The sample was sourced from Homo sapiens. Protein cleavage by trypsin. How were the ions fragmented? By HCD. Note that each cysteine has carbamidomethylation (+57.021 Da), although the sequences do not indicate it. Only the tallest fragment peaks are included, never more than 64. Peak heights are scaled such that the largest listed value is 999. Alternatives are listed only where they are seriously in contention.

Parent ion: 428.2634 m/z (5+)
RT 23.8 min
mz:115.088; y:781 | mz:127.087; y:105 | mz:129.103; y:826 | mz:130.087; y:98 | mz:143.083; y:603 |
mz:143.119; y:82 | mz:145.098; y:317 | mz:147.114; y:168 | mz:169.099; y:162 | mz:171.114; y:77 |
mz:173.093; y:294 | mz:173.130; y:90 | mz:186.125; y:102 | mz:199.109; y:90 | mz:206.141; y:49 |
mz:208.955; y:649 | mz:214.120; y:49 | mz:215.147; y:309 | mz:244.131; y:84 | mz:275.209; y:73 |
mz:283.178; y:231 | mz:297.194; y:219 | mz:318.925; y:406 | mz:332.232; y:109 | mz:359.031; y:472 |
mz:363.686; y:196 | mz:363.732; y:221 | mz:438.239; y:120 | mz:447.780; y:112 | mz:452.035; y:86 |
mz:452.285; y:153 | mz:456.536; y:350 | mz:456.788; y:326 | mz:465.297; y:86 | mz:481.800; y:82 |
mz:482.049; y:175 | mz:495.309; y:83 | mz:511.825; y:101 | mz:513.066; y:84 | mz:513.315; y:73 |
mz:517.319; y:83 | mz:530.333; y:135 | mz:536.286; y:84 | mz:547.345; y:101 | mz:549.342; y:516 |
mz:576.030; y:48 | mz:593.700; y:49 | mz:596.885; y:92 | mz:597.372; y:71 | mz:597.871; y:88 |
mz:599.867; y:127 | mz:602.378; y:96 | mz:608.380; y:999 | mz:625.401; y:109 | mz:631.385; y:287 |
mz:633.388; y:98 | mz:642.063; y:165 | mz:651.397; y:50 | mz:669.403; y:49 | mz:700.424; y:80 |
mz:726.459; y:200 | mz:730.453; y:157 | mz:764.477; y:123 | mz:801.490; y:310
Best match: AAATPAKKTVTPAKAVTTPGKK 99%
Calculated monoisotopic mass: 2136.2630 Da; Precursor mass error: +8.2 ppm; Explained intensity: 61%; From protein: Nucleolin (NCL, P19338); Observed mass: 2136.281 Da
Fragment assignments: 147.114 = y1 +K, 275.209 = y2 +K, 332.232 = y3 +G, 215.147 = y4++ +P, 530.333 = y5 +T, 631.385 = y6 +T, 730.453 = y7 +V, 801.490 = y8 +A, 465.297 = y9++ +K, 549.342 = y11++ +PA, 599.867 = y12++ +T, 576.030 = y17+++, 608.380 = y18+++ +P, 642.063 = y19+++ +T, 143.083 = b2 +AA, 214.120 = b3 +A, 129.103 = y1-H2O, 130.087 = y1-NH3, 456.788 = y9-NH3++, 115.088 = a2, 186.125 = a3, 143.119 = internal AV-CO, 145.098 = internal AT-CO, 169.099 = internal PA, 171.114 = internal AV, 173.093 = internal AT, 199.109 = internal TP, 244.131 = internal AAT, 283.178 = internal PGK, 297.194 = internal PAK